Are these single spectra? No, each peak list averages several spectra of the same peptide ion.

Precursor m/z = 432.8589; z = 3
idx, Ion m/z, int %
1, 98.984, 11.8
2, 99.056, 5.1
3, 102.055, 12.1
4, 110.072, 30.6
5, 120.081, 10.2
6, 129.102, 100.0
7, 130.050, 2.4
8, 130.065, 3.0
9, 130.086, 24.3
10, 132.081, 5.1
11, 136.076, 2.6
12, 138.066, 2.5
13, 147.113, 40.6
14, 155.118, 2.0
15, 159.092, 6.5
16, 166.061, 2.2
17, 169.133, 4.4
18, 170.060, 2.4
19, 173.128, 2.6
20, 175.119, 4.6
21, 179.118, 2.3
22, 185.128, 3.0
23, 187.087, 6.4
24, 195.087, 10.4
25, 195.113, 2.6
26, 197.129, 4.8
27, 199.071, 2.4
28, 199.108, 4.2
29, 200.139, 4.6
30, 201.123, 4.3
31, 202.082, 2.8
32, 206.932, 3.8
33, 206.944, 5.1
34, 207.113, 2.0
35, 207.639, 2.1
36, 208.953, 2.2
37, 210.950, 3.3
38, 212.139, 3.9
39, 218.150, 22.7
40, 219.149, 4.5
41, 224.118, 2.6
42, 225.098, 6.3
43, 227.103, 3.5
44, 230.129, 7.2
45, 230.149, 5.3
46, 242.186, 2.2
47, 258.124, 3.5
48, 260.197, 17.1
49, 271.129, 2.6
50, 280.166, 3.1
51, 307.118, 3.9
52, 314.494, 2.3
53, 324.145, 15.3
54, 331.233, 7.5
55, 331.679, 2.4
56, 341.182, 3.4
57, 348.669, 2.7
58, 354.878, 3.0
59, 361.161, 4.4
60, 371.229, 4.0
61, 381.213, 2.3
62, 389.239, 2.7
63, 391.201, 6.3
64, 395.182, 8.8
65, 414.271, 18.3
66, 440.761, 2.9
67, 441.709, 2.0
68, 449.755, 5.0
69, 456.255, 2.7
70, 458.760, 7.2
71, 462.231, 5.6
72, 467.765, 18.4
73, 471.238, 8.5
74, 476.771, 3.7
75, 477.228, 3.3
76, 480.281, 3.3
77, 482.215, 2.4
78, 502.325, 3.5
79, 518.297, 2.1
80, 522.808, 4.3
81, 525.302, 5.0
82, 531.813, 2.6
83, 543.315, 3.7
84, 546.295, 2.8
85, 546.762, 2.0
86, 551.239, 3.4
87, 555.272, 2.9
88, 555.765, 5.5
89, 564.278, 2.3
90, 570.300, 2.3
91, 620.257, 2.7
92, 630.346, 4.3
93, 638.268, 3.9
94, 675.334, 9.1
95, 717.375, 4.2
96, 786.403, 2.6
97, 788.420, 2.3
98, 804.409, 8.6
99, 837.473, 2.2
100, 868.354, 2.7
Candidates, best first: {"AWHSSSET[+79.9663]IAK": "80%", "AWHSSS[+79.9663]ETIAK": "15%", "AWHSS[+79.9663]SETIAK": "5%"}
The site of the modification is ambiguous.
Species: Escherichia coli
Matched peaks (first sequence): 102.055 -> immonium E, 110.072 -> immonium H, 129.102 -> y1-H2O, 130.086 -> y1-NH3, 147.113 -> y1, 159.092 -> immonium W, 200.139 -> y2-H2O, 201.123 -> y2-NH3, 207.639 -> y4-H3PO4 2+, 218.150 -> y2, 219.149 -> y2 isotope, 230.129 -> a2, 258.124 -> b2, 331.233 -> y3, 395.182 -> b3, 414.271 -> y4-H3PO4, 471.238 -> y9-H3PO4 2+, 482.215 -> b4, 543.315 -> y5-H3PO4, 551.239 -> b5-H2O, 564.278 -> y10-H3PO4 2+, 630.346 -> y6-H3PO4, 638.268 -> b6-H2O, 717.375 -> y7-H3PO4, 804.409 -> y8-H3PO4, 868.354 -> b8-H3PO4

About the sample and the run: The sample derives from Escherichia coli. Ion dissociation was performed by HCD.